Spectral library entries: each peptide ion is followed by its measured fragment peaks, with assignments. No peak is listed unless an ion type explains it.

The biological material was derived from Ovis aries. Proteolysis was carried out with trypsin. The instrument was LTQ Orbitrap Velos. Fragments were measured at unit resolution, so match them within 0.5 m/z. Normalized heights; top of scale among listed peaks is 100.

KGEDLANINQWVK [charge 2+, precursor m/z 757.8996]
246.15  28% y2
315.23  23% b3
402.28  23% a4
430.28  66% b4
432.36  53% y3
543.41  35% b5
614.41  55% b6
674.48  72% y5
711.48  23% b7-NH3
728.50  39% b7
787.56  26% y6
841.62  37% b8
901.58  82% y7
902.56  23% y7 isotope
955.49  38% b9
972.61  100% y8
1083.67  95% b10
1084.58  21% b10 isotope
1085.80  82% y9
1086.74  24% y9 isotope
1200.82  25% y10
1269.85  29% b11
1270.87  26% b11 isotope
1368.89  56% b12
1369.96  27% b12 isotope
1386.88  62% y12
1387.86  31% y12 isotope
Confidence in the match: 99%